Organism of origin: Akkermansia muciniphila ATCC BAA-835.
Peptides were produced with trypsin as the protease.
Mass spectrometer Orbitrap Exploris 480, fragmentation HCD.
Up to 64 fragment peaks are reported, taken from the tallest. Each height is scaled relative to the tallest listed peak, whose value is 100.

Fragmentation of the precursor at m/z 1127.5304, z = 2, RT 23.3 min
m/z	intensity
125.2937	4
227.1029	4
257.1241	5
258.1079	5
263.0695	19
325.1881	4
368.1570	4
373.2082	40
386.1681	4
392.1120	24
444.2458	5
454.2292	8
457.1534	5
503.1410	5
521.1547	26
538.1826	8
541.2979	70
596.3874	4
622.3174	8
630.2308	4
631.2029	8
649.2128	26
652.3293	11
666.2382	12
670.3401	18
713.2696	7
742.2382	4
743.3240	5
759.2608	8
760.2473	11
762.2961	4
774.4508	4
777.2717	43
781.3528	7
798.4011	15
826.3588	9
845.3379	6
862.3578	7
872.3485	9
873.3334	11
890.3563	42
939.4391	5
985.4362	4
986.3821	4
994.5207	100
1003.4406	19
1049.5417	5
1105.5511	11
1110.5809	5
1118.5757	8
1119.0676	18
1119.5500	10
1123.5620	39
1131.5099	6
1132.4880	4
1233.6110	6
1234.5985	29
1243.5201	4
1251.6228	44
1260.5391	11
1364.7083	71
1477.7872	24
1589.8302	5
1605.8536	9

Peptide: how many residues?
19 residues.

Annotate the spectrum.
373.21  y3
444.25  y4
541.30  y5
670.34  y6
798.40  y7
994.52  y9
1123.56  y10
1251.62  y11
1364.71  y12
1477.79  y13
1605.85  y14
263.07  b2
392.11  b3
521.15  b4
649.21  b5
777.27  b6
890.36  b7
1003.44  b8
1260.54  b10
652.33  y6-H2O
1105.55  y10-H2O
1233.61  y11-H2O
1234.60  y11-NH3
457.15  b4-CH4SO
503.14  b4-H2O
631.20  b5-H2O
713.27  b6-CH4SO
759.26  b6-H2O
760.25  b6-NH3
826.36  b7-CH4SO
872.35  b7-H2O
873.33  b7-NH3
939.44  b8-CH4SO
985.44  b8-H2O
1243.52  b10-NH3
862.36  a7
227.10  EP internal
257.12  QQ internal
258.11  EQ internal
325.19  PVQ internal
368.16  EQQ-H2O internal
386.17  EQQ internal
454.23  QEPV internal
622.32  PVQEPA internal

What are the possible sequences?
M(+15.99)DEEQQIIQEPVQEPAPEK
Match probability: 99%

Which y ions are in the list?
y3, y4, y5, y6, y7, y9, y10, y11, y12, y13 and y14.

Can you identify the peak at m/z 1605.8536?
The ion observed at m/z 1605.8536 is y14. It represents the last 14 residues (QIIQEPVQEPAPEK), charge 1+.

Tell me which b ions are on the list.
b2, b3, b4, b5, b6, b7, b8 and b10.

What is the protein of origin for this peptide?
DUF4870 domain-containing protein (Amuc_2134, B2UPR5), residues 1 to 19.